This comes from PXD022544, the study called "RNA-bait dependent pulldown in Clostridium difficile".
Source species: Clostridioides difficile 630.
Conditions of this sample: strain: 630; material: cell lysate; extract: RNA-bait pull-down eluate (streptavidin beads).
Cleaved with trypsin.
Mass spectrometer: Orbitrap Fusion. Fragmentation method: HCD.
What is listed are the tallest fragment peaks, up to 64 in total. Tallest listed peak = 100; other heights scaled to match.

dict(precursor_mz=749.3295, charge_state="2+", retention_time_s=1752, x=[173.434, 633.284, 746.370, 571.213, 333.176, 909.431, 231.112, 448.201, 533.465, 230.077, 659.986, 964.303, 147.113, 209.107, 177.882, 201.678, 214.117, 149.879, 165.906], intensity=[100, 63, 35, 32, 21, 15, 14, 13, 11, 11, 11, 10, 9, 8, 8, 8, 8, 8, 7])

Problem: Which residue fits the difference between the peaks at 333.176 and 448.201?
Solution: Spacing 115.025 -> aspartate (D), residue mass 115.027.

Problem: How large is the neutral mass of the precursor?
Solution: By the relation M = (m/z − 1.00728) × 2, M is 1496.644 Da.

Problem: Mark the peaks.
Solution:
147.113	y1
230.077	internal DN
231.112	a2
333.176	y3
448.201	y4
571.213	b5-18
633.284	y6
746.370	y7
909.431	y8

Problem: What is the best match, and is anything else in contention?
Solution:
1. [Gln->pyro-Glu]-QFDNTYIGQDGEK, probability 99%

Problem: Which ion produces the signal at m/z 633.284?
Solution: What appears at m/z 633.284 is y6, namely the last 6 residues (GQDGEK), charge 1+.

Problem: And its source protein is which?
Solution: Threonine--tRNA ligase (thrS, Q189B8), residues 490 to 502.